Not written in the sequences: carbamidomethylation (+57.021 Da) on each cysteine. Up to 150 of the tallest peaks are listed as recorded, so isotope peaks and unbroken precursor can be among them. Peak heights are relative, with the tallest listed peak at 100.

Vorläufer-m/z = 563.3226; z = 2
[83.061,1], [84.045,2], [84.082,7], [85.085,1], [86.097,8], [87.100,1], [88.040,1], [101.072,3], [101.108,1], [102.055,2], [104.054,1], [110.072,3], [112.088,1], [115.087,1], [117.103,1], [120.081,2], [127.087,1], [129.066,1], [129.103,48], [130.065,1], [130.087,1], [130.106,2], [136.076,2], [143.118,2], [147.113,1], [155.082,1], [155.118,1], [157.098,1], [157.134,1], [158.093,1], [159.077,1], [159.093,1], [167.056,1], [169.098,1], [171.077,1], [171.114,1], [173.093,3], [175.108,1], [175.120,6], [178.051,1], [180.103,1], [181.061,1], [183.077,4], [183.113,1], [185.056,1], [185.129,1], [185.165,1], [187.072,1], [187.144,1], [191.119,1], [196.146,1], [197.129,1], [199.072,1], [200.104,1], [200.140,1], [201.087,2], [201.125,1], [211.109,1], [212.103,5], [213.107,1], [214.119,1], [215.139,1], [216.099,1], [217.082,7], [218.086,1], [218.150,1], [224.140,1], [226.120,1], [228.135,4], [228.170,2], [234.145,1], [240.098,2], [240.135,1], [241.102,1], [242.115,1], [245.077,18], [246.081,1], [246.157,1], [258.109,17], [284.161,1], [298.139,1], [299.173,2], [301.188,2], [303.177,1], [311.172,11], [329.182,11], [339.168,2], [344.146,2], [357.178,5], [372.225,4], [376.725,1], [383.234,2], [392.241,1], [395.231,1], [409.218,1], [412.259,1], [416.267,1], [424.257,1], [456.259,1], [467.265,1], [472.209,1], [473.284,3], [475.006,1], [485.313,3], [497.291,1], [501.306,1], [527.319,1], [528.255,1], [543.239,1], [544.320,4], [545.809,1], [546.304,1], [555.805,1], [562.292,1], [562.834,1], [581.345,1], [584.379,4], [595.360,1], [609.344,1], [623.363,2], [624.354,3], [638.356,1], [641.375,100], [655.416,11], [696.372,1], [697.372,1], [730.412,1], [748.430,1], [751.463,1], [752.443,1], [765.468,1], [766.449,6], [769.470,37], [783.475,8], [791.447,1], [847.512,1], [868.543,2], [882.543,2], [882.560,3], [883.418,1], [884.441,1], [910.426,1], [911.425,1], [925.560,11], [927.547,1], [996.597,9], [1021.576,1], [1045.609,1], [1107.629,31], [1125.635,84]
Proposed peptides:
1. EAGVKPAGLGAR (99%)
Molecular formula: C48H84N16O15; Matched intensity: 69%; Bonds covered: 11 of 11; Peptide ends: one end was not made by the enzyme; Order taken from the database: none
Assigned peaks: 84.045 (immonium E-H2O), 84.082 (immonium K-NH3), 85.085 (immonium K-NH3 M+1), 86.097 (immonium L/I), 87.100 (immonium L/I M+1), 101.072 (int. AG-CO), 101.108 (immonium K), 102.055 (a1), 112.088 (immonium R-NH3), 129.066 (int. AG), 129.103 (int. GV-CO), 130.106 (int. GV-CO M+1), 143.118 (int. GL-CO), 157.098 (int. GV), 158.093 (y1-NH3), 169.098 (int. PA), 171.114 (int. GL), 173.093 (a2), 175.120 (y1), 183.077 (b2-H2O), 201.087 (b2), 226.120 (int. PAG), 228.135 (int. AGV), 228.170 (int. VK), 240.098 (b3-H2O), 241.102 (b3-H2O M+1), 246.157 (y2), 258.109 (b3), 299.173 (int. AGLG), 303.177 (y3), 329.182 (a4), 339.168 (b4-H2O), 357.178 (b4), 376.725 (y8-NH3^2), 416.267 (y4), 456.259 (y5-NH3), 467.265 (b5-H2O), 473.284 (y5), 544.320 (y6), 624.354 (y7-NH3), 641.375 (y7), 752.443 (y8-NH3), 769.470 (y8), 868.543 (y9), 925.560 (y10), 996.597 (y11), 1125.635 (parent)

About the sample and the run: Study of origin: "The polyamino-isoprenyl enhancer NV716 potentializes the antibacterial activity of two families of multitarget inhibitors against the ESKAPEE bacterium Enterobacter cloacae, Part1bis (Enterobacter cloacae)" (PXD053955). The sample is from Enterobacter cloacae. Sample conditions: strain: ATCC 23355; material: cell lysate; extract: streptavidin enrichment of click-labelled proteins. Digestion enzyme: trypsin. Recorded on Q Exactive Plus. These are deconvoluted peaks, so an ion of higher charge, the precursor included, can appear at its 1+ m/z.